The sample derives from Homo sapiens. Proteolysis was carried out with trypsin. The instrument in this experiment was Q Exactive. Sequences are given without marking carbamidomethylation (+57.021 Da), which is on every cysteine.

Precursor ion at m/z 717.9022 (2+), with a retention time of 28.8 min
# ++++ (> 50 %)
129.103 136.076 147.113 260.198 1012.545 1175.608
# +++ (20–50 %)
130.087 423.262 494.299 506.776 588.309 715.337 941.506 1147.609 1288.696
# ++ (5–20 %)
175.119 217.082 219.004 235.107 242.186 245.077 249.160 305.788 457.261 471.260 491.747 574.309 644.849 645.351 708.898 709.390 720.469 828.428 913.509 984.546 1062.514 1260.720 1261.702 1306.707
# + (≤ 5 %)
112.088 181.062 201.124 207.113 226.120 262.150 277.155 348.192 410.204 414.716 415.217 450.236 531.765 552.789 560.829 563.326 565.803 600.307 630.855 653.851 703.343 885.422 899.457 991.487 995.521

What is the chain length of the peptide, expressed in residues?
12 residues.

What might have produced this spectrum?
KGEREDLIAYLK - 0.99

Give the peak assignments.
112.088 (Imm-R-NH3); 129.103 (y1-H2O+); 130.087 (y1-NH3+); 136.076 (Imm-Y); 147.113 (y1+); 207.113 (internal AY-CO); 217.082 (internal ED-CO); 235.107 (internal AY); 242.186 (y2-H2O+); 245.077 (internal ED); 249.160 (internal YL-CO); 260.198 (y2+); 277.155 (internal YL); 348.192 (internal IAY); 414.716 (b7++); 415.217 (b7++ 13C); 423.262 (y3+); 494.299 (y4+); 506.776 (b9++); 560.829 (y9++); 588.309 (b10++); 600.307 (b5+); 644.849 (b11++); 645.351 (b11++ 13C); 653.851 (y11++); 708.898 (prec-H2O++); 709.390 (prec-NH3++); 715.337 (b6+); 720.469 (y6+); 828.428 (b7+); 913.509 (a8+); 941.506 (b8+); 984.546 (a9+); 995.521 (b9-NH3+); 1012.545 (b9+); 1147.609 (a10+); 1175.608 (b10+); 1288.696 (b11+); 1306.707 (y11+)

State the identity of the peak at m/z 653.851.
Peak m/z 653.851 -> y11++: the last 11 residues (GEREDLIAYLK), charge 2+.